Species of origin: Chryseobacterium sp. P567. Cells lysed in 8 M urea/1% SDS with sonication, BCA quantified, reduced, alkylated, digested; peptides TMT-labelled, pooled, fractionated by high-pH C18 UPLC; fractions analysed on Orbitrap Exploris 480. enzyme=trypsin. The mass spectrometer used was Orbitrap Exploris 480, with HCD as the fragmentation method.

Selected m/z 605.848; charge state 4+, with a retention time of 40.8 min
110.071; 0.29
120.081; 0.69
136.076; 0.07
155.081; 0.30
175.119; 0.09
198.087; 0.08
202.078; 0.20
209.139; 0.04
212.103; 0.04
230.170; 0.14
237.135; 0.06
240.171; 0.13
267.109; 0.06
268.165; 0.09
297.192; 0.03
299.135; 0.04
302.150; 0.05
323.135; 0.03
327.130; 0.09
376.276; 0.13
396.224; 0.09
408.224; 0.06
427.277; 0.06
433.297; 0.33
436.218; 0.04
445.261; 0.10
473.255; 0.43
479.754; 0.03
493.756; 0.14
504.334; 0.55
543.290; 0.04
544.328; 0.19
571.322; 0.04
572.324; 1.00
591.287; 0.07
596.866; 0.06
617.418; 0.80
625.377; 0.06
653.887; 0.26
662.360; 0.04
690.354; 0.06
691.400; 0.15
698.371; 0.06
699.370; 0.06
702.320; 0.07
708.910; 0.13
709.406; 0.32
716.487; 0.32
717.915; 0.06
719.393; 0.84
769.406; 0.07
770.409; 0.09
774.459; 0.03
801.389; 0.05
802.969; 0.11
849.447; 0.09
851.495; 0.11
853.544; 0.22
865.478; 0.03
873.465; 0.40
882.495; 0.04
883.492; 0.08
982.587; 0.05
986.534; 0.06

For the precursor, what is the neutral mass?
Result 2419.363 Da; calc: (m/z − 1.00728) × 4.

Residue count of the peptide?
Peptide length = 20 residues.

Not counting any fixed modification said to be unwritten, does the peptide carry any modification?
Yes, a TMT 6/10/11-plex tag on the N-terminus and a TMT 6/10/11-plex tag on K20.

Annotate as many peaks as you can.
572.32 = b4; 719.39 = b5; 617.42 = y4; 120.08 = immonium F; 504.33 = y3; 473.26 = b3; 873.47 = b7; 433.30 = y2; 716.49 = y5; 709.41 = y12-17(2+); 155.08 = internal-PG; 110.07 = immonium H; 653.89 = y11(2+); 853.54 = y6; 544.33 = a4; 691.40 = a5; 230.17 = tag ion; 376.28 = y1; 708.91 = y12-18(2+); 851.50 = y15(2+); 802.97 = y14(2+); 445.26 = a3; 396.22 = internal-PGIQ; 268.17 = internal-PGI; 625.38 = y10(2+); 427.28 = y6(2+); 717.92 = y12(2+); 237.14 = internal-HV; 267.11 = internal-EH; 596.87 = y9(2+); 982.59 = y7; 302.15 = internal-FPG; 209.14 = internal-HV-28; 212.10 = internal-GGP; 774.46 = y13(2+)

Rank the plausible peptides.
(tmt)-DGAVFPGIQGGPLEHVIAGK(tmt)
Conf.: 99%
Also possible: none close

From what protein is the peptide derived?
Serine hydroxymethyltransferase (glyA, A0AAD0YTT6, Chryseobacterium indologenes), residues 256 to 275 (not unique: other genes encoding it, 1).

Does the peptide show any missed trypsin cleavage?
None present.

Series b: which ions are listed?
b3, b4, b5 and b7.

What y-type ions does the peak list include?
y1, y2, y3, y4, y5, y6, y7, y9, y10, y11, y12, y13, y14 and y15.